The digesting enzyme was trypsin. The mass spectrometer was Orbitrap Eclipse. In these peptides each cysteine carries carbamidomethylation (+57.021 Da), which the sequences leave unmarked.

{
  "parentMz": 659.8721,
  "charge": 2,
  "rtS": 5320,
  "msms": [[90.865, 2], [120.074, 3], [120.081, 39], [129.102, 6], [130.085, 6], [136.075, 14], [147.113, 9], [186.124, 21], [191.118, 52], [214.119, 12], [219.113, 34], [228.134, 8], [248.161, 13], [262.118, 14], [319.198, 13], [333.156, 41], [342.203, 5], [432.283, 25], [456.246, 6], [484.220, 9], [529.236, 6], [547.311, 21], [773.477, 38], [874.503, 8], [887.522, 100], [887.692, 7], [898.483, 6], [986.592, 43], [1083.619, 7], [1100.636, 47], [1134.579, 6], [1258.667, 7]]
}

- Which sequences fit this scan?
  AFNVNLIDLATK (near certain)

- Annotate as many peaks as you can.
  120.081 [immonium F]; 129.102 [y1-H2O]; 130.085 [y1-NH3]; 147.113 [y1]; 186.124 [internal-NV-CO]; 191.118 [a2]; 214.119 [internal-NV]; 219.113 [b2]; 228.134 [internal-NL]; 248.161 [y2]; 262.118 [internal-FN]; 319.198 [y3]; 333.156 [b3]; 342.203 [internal-LID]; 432.283 [y4]; 456.246 [internal-NLID]; 529.236 [b5-NH3]; 547.311 [y5]; 773.477 [y7]; 887.522 [y8]; 986.592 [y9]; 1100.636 [y10]